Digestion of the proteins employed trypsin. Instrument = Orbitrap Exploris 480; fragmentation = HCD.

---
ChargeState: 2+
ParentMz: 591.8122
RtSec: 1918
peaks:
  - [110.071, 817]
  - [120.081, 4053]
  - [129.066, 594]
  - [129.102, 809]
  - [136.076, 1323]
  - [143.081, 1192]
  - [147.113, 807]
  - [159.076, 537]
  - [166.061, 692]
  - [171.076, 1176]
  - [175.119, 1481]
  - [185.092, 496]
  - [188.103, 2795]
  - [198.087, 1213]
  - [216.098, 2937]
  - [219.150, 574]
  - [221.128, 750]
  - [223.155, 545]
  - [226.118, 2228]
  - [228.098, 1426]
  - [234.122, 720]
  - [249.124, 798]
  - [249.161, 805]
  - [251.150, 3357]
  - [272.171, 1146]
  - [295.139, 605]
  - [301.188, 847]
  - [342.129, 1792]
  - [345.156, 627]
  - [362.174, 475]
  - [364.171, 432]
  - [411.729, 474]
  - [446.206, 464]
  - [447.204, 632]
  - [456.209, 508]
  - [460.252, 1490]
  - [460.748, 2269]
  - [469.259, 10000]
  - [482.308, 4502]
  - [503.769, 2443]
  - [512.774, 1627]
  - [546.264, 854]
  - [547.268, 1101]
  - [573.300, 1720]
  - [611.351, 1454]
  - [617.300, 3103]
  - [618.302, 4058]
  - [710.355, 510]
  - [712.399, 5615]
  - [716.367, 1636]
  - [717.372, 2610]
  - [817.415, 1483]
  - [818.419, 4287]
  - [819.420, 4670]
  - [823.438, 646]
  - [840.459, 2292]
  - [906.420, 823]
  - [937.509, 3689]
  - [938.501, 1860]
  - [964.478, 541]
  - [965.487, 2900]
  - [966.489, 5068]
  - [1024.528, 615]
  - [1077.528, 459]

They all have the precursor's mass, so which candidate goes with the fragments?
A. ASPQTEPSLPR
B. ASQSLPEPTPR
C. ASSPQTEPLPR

C.

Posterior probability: 99%
What each peak is: 159.076 -> b2, 175.119 -> y1, 228.098 -> b3-H2O, 272.171 -> y2, 411.729 -> y7-H2O++, 456.209 -> PQTE internal, 460.252 -> y8-H2O++, 460.748 -> y8-NH3++, 469.259 -> y8++, 482.308 -> y4, 503.769 -> y9-H2O++, 512.774 -> y9++, 611.351 -> y5, 712.399 -> y6, 840.459 -> y7, 937.509 -> y8
Apparently also in the isolation window: NTFTVAQNER, 2+, precursor 590.29. Ions: 216.098 -> b2, 546.264 -> y4, 617.300 -> y5, 716.367 -> y6, 817.415 -> y7, 964.478 -> y8